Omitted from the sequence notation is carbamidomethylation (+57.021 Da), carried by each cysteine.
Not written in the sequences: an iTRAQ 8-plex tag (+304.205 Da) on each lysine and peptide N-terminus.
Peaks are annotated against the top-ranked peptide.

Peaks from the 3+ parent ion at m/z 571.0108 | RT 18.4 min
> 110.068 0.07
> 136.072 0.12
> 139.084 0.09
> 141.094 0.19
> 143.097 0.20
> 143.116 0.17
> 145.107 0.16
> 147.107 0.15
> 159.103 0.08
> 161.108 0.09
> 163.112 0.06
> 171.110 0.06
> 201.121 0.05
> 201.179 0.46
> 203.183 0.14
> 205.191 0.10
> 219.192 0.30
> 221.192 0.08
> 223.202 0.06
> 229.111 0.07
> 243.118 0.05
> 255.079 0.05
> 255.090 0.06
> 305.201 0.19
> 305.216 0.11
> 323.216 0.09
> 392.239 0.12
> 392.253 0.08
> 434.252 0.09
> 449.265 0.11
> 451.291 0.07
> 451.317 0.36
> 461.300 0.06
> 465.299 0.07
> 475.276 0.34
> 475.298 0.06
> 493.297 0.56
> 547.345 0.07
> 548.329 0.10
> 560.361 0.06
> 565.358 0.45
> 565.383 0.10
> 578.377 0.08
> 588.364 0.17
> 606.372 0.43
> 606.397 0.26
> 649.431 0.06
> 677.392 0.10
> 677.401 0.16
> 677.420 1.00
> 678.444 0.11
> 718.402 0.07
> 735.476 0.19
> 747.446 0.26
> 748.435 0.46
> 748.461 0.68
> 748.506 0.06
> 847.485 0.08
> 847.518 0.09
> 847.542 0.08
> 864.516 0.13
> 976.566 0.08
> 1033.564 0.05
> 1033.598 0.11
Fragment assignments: {"305.216": "whole tag", "392.239": "b1", "451.317": "y1", "465.299": "a2", "475.276": "b2-H2O", "493.297": "b2", "548.329": "y2-NH3", "565.358": "y2", "578.377": "a3", "588.364": "b3-H2O", "606.372": "b3", "677.420": "b4", "678.444": "y3", "735.476": "y4", "748.461": "b5", "847.485": "y5-NH3", "847.518": "b6", "864.516": "y5", "976.566": "b7", "1033.598": "b8"}
Top hit: STIAAVEGINK
Estimated probability: 0.99
Modifications: only the fixed ones
Molecular formula: C61[13C]14H131N19[15N]2O23
Calculated monoisotopic mass: 1710.0137 Da
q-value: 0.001
Measured neutral mass: 1710.011 Da
Termini: one end was not made by the enzyme

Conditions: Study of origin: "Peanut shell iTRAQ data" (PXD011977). Species: Arachis hypogaea. The protease used was trypsin. Acquired on TripleTOF 5600.